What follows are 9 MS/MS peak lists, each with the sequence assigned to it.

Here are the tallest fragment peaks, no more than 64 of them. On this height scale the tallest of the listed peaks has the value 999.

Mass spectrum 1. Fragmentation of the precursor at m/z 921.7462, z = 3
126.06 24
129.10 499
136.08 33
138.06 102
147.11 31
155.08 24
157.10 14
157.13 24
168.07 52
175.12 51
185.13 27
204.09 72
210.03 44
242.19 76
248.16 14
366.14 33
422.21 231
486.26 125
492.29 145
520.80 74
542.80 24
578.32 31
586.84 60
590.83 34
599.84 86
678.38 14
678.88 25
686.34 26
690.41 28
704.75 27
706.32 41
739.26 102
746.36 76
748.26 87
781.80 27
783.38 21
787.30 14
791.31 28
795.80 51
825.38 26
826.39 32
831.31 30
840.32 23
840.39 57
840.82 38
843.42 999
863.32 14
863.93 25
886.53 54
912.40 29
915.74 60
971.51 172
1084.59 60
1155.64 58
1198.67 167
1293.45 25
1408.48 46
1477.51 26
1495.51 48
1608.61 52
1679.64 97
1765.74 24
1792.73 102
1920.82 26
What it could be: {"EDSMEDRGEEDDSLAIKPPQQMSR": "probable, 90%"}
Molecular formula: C110H179N33O46S2; Precursor mass error: +1.6 ppm; Observed mass: 2762.217 Da; Residues the ladder does not order: E1-D2, S3-R7, G8-D11, P19-S23
What each peak is:
* 157.13 = int. LA-CO
* 175.12 = y1
* 185.13 = int. LA
* 242.19 = int. IK
* 422.21 = y7++
* 486.26 = y8++
* 542.80 = y9++
* 578.32 = y10++
* 678.38 = y12++
* 704.75 = b12++
* 739.26 = b13-H2O++
* 746.36 = y6
* 748.26 = b13++
* 795.80 = b14-H2O++
* 826.39 = y7-NH3
* 831.31 = b15-H2O++
* 840.32 = b15++
* 840.39 = y22+++
* 840.82 = b15++ isotope
* 843.42 = y7
* 863.32 = b7
* 915.74 = precursor-H2O+++
* 971.51 = y8
* 1084.59 = y9
* 1155.64 = y10
* 1293.45 = b11
* 1408.48 = b12
* 1477.51 = b13-H2O
* 1495.51 = b13
* 1608.61 = b14
* 1679.64 = b15
* 1792.73 = b16
* 1920.82 = b17

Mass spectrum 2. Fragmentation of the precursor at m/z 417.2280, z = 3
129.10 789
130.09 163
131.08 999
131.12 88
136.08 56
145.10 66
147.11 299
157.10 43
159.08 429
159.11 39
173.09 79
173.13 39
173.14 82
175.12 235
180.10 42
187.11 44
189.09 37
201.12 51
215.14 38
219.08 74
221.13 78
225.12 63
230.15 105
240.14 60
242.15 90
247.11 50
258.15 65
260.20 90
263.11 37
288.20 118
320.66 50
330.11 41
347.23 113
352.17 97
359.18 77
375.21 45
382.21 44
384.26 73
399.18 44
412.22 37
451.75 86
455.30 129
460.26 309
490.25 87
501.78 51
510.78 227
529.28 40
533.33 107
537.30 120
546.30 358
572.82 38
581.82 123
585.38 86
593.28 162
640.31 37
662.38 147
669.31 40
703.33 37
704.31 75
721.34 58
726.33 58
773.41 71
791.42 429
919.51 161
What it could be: {"SAATKEESVSLK": "confident, 99%"}
Molecular formula: C52H92N14O21; Precursor mass error: +4.8 ppm; Observed mass: 1248.662 Da; Residues the ladder does not order: S8-V9
What each peak is:
* 129.10 = y1-H2O
* 130.09 = y1-NH3
* 131.08 = a2
* 145.10 = int. AT-CO
* 147.11 = y1
* 159.08 = b2
* 159.11 = int. SV-CO
* 173.09 = int. AT
* 173.13 = int. SL-CO
* 187.11 = int. SV
* 201.12 = int. SL
* 215.14 = y4-NH3++
* 221.13 = b5-H2O++
* 230.15 = int. TK
* 240.14 = int. KE-H2O
* 258.15 = int. KE
* 260.20 = y2
* 347.23 = y3
* 451.75 = y8-NH3++
* 460.26 = y8++
* 501.78 = y9-H2O++
* 510.78 = y9++
* 533.33 = y5
* 537.30 = y10-H2O++
* 546.30 = y10++
* 572.82 = y11-H2O++
* 581.82 = y11++
* 662.38 = y6
* 773.41 = y7-H2O
* 791.42 = y7
* 919.51 = y8

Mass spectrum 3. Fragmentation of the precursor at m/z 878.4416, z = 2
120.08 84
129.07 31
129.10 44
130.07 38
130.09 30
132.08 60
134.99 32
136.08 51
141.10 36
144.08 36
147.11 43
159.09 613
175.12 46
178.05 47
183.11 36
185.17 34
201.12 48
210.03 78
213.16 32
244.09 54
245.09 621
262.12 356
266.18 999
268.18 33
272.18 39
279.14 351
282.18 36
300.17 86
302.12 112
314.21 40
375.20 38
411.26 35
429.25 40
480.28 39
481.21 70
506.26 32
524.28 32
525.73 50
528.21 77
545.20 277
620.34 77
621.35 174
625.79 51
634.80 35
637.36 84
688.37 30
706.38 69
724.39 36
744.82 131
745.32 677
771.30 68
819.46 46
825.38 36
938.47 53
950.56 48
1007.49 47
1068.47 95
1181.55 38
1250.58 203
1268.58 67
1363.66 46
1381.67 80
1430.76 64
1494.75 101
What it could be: {"GADPGM[+15.9949]PEPTVLSLLWG": "confident, 98%"}
Molecular formula: C79H122N18O25S; Precursor mass error: +7.8 ppm; Observed mass: 1754.869 Da; Residues the ladder does not order: G1-A2, P4-M6, P7-E8, P9-V11, W16-G17
What each peak is:
* 129.07 = b2
* 159.09 = imm W
* 244.09 = b3
* 262.12 = y2
* 302.12 = int. PGM[+15.9949]
* 314.21 = int. TVL
* 375.20 = y3
* 411.26 = int. PTVL
* 481.21 = b6-CH4SO
* 524.28 = int. PEPTV
* 528.21 = int. PGM[+15.9949]PE
* 545.20 = b6
* 637.36 = int. PEPTVL
* 771.30 = b8
* 1068.47 = b11
* 1181.55 = b12
* 1250.58 = b13-H2O
* 1268.58 = b13
* 1363.66 = b14-H2O
* 1381.67 = b14
* 1430.76 = b15-CH4SO
* 1494.75 = b15

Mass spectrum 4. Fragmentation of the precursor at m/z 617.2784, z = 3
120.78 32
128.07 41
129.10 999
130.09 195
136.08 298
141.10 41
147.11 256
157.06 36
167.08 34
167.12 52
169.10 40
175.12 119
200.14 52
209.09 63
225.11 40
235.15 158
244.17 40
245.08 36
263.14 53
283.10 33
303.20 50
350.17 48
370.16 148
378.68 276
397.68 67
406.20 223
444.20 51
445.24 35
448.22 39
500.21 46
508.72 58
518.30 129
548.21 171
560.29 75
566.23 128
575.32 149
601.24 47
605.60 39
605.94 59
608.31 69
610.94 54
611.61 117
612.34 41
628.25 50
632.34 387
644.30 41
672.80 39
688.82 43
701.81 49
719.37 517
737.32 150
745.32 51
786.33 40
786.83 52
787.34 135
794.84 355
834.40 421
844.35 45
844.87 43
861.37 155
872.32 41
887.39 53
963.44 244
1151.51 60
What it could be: {"KMTSHNGMEDSGGGGTGVK": "confident, 99%"}
Molecular formula: C72H120N24O29S2; Precursor mass error: +2.1 ppm; Observed mass: 1848.813 Da; Residues the ladder does not order: M2-T3, H5-N6, G14-T16, G17-V18
What each peak is:
* 129.10 = y1-H2O
* 130.09 = y1-NH3
* 147.11 = y1
* 245.08 = int. ED
* 303.20 = y3
* 350.17 = b6++
* 370.16 = b7-NH3++
* 378.68 = b7++
* 444.20 = b8++
* 500.21 = b9-NH3++
* 508.72 = b9++
* 518.30 = y6
* 566.23 = b10++
* 575.32 = y7
* 601.24 = b11-NH3++
* 611.61 = precursor-NH3+++
* 632.34 = y8
* 701.81 = y15++
* 719.37 = y9
* 745.32 = y16++
* 787.34 = y17-NH3++
* 834.40 = y10
* 861.37 = y18++
* 887.39 = b8
* 963.44 = y11
* 1151.51 = y13

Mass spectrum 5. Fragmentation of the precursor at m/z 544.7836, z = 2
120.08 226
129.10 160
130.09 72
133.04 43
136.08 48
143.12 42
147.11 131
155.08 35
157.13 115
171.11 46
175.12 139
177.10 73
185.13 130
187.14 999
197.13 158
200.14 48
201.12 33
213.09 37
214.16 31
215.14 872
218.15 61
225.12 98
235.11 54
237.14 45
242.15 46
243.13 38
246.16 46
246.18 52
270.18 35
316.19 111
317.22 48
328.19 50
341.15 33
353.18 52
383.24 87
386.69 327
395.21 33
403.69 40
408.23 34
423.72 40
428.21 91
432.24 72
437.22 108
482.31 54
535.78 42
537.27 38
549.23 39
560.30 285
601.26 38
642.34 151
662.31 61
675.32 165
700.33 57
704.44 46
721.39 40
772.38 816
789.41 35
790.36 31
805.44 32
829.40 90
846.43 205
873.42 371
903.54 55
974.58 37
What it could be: {"ELGFC[+57.0215]VHVK": "confident, 99%"}
Molecular formula: C49H77N13O13S; Precursor mass error: +3.9 ppm; Observed mass: 1087.553 Da; Residues the ladder does not order: E1-L2
What each peak is:
* 120.08 = imm F
* 129.10 = y1-H2O
* 130.09 = y1-NH3
* 133.04 = imm C(cam)
* 143.12 = int. LG-CO
* 147.11 = y1
* 171.11 = int. LG
* 215.14 = a2
* 225.12 = b2-H2O
* 237.14 = int. VH
* 243.13 = b2
* 246.18 = y2
* 383.24 = y3
* 386.69 = y6-NH3++
* 395.21 = y6++
* 423.72 = y7++
* 482.31 = y4
* 535.78 = precursor-H2O++
* 642.34 = y5
* 772.38 = y6-NH3
* 789.41 = y6
* 829.40 = y7-NH3
* 846.43 = y7

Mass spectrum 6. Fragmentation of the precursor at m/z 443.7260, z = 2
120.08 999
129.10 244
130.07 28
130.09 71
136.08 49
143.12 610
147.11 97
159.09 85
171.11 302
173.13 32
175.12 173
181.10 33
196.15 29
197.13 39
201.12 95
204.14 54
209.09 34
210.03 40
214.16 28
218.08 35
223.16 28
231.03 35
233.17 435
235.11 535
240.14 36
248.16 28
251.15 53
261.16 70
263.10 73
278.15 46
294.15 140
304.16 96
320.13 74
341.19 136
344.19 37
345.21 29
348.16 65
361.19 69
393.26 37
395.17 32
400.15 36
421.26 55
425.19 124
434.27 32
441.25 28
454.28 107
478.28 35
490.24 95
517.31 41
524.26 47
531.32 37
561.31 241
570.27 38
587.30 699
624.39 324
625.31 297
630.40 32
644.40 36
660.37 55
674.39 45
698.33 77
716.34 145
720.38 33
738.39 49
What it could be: {"GLEPWER": "confident, 99%"}
Molecular formula: C40H59N11O12; Precursor mass error: +3.4 ppm; Observed mass: 885.437 Da; Residues the ladder does not order: G1-L2
What each peak is:
* 143.12 = a2
* 159.09 = imm W
* 171.11 = b2
* 175.12 = y1
* 294.15 = y4++
* 304.16 = y2
* 490.24 = y3
* 570.27 = y4-NH3
* 587.30 = y4
* 698.33 = y5-H2O
* 716.34 = y5

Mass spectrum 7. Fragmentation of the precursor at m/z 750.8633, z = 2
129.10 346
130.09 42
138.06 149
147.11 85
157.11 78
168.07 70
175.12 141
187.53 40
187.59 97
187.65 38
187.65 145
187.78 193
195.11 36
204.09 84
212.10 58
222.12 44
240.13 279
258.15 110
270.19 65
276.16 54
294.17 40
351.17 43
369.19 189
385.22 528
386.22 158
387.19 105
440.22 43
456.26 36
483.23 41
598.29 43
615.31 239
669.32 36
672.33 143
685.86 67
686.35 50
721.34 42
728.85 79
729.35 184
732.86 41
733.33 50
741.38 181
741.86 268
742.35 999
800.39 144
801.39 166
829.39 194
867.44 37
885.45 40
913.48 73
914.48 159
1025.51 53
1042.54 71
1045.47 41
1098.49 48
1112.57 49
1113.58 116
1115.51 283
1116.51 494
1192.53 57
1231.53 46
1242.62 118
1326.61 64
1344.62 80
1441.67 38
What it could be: {"RLDASEGGGGTNPGGR": "confident, 99%"}
Molecular formula: C58H97N23O24; Precursor mass error: +2.9 ppm; Observed mass: 1499.712 Da; Residues the ladder does not order: S5-E6, G8-N12, P13-G15
What each peak is:
* 157.11 = y1-H2O
* 175.12 = y1
* 212.10 = int. NP
* 270.19 = b2
* 369.19 = y4-NH3
* 385.22 = b3
* 386.22 = y4
* 387.19 = int. LDAS
* 456.26 = b4
* 483.23 = y5-NH3
* 672.33 = b6
* 729.35 = b7
* 741.86 = precursor-H2O++
* 742.35 = precursor-NH3++
* 829.39 = y10
* 1045.47 = y12
* 1098.49 = b12-NH3
* 1115.51 = b12
* 1116.51 = y13
* 1231.53 = y14
* 1326.61 = b15
* 1344.62 = y15

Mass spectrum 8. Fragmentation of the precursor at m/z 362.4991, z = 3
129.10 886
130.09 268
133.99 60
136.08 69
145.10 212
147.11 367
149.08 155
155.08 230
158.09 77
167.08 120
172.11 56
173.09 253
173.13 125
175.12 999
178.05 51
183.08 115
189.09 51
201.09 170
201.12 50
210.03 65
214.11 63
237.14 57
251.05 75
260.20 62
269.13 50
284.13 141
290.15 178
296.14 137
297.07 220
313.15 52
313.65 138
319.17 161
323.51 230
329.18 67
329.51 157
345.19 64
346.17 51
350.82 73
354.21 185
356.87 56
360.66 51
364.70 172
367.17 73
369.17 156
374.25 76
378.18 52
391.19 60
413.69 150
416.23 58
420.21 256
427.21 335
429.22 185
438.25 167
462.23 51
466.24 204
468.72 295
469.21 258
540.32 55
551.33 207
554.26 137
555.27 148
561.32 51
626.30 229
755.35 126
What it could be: {"MQAEAQHDR": "confident, 99%"}
Molecular formula: C42H68N16O16S; Precursor mass error: +3.2 ppm; Observed mass: 1084.475 Da; Residues the ladder does not order: M1-Q2
What each peak is:
* 158.09 = y1-NH3
* 175.12 = y1
* 214.11 = y3++
* 269.13 = y4-H2O++
* 290.15 = y2
* 313.65 = y5++
* 369.17 = y6-H2O++
* 378.18 = y6++
* 413.69 = y7++
* 427.21 = y3
* 468.72 = y8-H2O++
* 469.21 = y8-NH3++
* 555.27 = y4
* 626.30 = y5
* 755.35 = y6

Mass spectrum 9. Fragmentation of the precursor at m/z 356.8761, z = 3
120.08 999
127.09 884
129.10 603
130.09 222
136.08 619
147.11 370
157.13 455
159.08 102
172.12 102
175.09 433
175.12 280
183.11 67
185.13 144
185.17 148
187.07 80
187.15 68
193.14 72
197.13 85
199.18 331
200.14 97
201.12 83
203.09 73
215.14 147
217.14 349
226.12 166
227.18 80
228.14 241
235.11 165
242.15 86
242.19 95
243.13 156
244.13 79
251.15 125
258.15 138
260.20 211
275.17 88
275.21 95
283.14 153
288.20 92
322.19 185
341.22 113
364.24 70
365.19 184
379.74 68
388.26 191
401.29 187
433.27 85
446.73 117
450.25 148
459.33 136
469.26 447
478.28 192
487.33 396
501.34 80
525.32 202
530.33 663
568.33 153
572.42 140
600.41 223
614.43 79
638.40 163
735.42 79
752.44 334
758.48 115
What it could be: {"FYGELALKK": "probable, 90%"}
Molecular formula: C52H81N11O13; Precursor mass error: +4.6 ppm; Observed mass: 1067.606 Da; Residues the ladder does not order: F1-Y2, G3-E4, A6-L7
What each peak is:
* 120.08 = imm F
* 129.10 = y1-H2O
* 130.09 = y1-NH3
* 136.08 = imm Y
* 147.11 = y1
* 275.21 = y2
* 283.14 = a2
* 379.74 = y7++
* 459.33 = y4
* 572.42 = y5
* 758.48 = y7
Probable co-eluting peptide: AMINLHIQK (3+, m/z 356.54): b2 203.09, y2 275.17, y3 388.26, y4 525.32, y5 638.40, y6 752.44

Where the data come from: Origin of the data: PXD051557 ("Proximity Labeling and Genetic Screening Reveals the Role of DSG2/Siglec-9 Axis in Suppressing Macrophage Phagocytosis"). The origin of the sample is Homo sapiens. Recorded for this sample: strain: A375 melanoma cell line; material: cells; extract: streptavidin enrichment of biotinylated proteins. The peptides result from digestion with trypsin. Fragment spectra were generated by HCD and measured on Q Exactive.